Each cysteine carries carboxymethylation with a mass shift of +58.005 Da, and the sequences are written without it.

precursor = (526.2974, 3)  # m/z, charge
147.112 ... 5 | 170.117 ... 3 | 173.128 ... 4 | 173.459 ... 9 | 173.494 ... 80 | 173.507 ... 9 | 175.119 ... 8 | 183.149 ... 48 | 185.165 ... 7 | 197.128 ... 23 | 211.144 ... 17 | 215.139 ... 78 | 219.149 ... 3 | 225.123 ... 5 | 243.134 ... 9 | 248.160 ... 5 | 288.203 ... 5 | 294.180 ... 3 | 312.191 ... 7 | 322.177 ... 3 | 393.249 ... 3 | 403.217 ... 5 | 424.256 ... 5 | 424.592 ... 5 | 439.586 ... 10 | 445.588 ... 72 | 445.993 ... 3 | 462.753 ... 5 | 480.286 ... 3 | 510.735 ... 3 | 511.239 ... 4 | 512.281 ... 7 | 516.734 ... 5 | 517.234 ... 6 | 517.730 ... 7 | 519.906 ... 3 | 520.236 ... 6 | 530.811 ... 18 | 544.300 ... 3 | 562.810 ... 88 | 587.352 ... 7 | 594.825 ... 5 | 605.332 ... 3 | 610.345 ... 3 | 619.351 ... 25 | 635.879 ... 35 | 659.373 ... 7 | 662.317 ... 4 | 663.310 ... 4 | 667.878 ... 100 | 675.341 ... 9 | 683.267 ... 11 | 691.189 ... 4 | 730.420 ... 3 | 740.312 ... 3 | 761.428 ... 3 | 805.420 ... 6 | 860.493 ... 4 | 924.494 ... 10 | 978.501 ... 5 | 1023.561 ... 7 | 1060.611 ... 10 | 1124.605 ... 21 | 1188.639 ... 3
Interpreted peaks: 667.878 (y11(2+)), 562.810 (y9(2+)), 215.139 (a2), 445.588 (y11(3+)), 183.149 (int(IP-CO)), 635.879 (y11-CH4SO(2+)), 619.351 (y10(2+)), 1124.605 (y9), 530.811 (y9-CH4SO(2+)), 211.144 (int(IP)), 924.494 (y7), 1060.611 (y9-CH4SO), 243.134 (b2), 1023.561 (y8), 512.281 (y8(2+)), 312.191 (a3), 587.352 (y10-CH4SO(2+)), 462.753 (y7(2+)), 248.160 (y2), 147.112 (y1), 225.123 (b2-H2O), 860.493 (y7-CH4SO), 730.420 (int(PITVYR)), 480.286 (y8-CH4SO(2+)), 605.332 (y5), 761.428 (y6), 610.345 (y10-H2O(2+)), 322.177 (b3-H2O)
Candidate sequences:
1) EIPITVYRPM[Oxidation]ITK, probability 0.99
Molecular formula: C72H121N17O20S; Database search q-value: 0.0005; Precursor neutral mass: 1575.870 Da

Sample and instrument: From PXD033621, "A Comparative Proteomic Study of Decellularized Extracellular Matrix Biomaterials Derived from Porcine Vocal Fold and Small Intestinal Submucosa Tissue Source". Taxonomy: Sus scrofa. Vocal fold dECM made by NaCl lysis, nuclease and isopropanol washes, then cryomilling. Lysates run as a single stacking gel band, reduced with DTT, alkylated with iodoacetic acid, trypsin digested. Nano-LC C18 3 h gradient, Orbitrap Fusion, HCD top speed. Conditions of this sample: material: small intestinal submucosa; treatment: decellularized (commercial). The digestion used trypsin. Acquired on Orbitrap Fusion.